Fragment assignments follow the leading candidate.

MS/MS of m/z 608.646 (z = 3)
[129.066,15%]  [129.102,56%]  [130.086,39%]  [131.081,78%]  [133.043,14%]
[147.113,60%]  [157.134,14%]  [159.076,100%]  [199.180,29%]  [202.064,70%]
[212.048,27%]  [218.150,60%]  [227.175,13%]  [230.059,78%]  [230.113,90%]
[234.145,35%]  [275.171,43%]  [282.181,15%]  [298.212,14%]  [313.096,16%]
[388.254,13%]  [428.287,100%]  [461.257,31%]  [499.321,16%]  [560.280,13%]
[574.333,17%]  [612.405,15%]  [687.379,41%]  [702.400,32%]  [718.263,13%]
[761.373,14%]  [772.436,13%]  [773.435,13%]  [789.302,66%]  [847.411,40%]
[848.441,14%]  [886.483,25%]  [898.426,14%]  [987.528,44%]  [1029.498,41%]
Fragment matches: 147.113 = y(1) +K | 234.145 = y(2) +S | 761.373 = y(7) | 159.076 = b(2) +SA | 230.113 = b(3) +A | 129.102 = y(1)-18 | 130.086 = y(1)-17 | 131.081 = a(2) | 298.212 = int ALL
Hits:
  SAALLLQNDHNADVQSK 90%
PTMs: none; Calculated monoisotopic mass: 1822.9173 Da; Matched intensity: 34%; Bond coverage: 5 of 16; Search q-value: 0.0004; Protein: Ankyrin-2 (Ank2, Q8C8R3); Residues: 207-223; Protein's organism: Mus musculus; Neutral mass: 1822.916 Da; Order not fixed by the main ion series: S1-A2, L4-H10, N11-Q15
Probably mixed in: EIVHIQAGQC[Carbamidomethyl]GNQIGAK, 3+, precursor 608.31. Ions: 218.150 = y(2) | 275.171 = y(3) | 388.254 = y(4) | 687.379 = y(7) | 847.411 = y(8)

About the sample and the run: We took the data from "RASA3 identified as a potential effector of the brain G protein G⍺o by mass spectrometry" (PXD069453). The sample under study is from Mus musculus. Experimental condition: material: whole brain lysate immunoprecipitate; treatment: anti-Gαo IP, GDP; dose: 100 µM nucleotide; extract: gel plug in-gel tryptic digest. Protease for the digest: trypsin. MS/MS acquired on Q Exactive Plus.